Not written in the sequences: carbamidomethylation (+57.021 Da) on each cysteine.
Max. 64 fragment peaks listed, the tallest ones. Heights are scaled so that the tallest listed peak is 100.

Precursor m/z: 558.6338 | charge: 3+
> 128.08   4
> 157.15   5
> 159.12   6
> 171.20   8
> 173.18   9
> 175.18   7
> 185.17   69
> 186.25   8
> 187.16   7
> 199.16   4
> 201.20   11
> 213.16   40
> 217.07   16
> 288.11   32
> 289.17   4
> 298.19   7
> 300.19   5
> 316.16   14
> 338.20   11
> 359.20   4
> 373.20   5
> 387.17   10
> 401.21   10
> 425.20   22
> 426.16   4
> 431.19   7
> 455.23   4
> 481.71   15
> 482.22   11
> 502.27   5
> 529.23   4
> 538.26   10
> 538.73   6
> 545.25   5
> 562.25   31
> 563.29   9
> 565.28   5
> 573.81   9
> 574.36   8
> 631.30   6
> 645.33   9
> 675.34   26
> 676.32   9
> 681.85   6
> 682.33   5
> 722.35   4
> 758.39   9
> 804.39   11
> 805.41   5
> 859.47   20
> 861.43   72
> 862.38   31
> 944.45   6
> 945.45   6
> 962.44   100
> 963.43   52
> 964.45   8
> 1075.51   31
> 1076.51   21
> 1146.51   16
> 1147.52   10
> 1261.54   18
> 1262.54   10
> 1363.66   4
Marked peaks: {"175.18": "y1 +R", "338.20": "y2 +Y", "425.20": "y3 +S", "562.25": "y4 +H", "675.34": "y5 +L", "804.39": "y6 +E", "861.43": "y7 +G", "431.19": "y7²⁺", "288.11": "y7³⁺", "962.44": "y8 +T", "481.71": "y8²⁺", "1075.51": "y9 +L", "538.26": "y9²⁺", "359.20": "y9³⁺", "1146.51": "y10 +A", "573.81": "y10²⁺", "1261.54": "y11 +D", "631.30": "y11²⁺", "681.85": "y12²⁺ +T", "213.16": "b2 +LV", "300.19": "b6²⁺", "545.25": "y4-NH3", "944.45": "y8-H2O", "529.23": "y9-H2O²⁺", "722.35": "y13-H2O²⁺", "185.17": "a2", "426.16": "y3 M+1", "563.29": "y4 M+1", "676.32": "y5 M+1", "805.41": "y6 M+1", "862.38": "y7 M+1", "963.43": "y8 M+1", "1076.51": "y9 M+1", "1147.52": "y10 M+1", "1262.54": "y11 M+1"}
Assignment: LVVTDALTGELHSYR 99%
Chemical formula: C74H120N20O24; Calculated mass: 1672.8784 Da; Bonds covered: 13 of 14; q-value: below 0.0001; Observed mass: 1672.880 Da

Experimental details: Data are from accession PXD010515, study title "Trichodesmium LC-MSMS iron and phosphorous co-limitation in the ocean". The sample originates from Trichodesmium erythraeum IMS101. Conditions of this sample: strain: IMS101. Digestion was done with trypsin. MS instrument: Orbitrap Fusion. Fragment masses are of low resolution, good to about 0.5 m/z.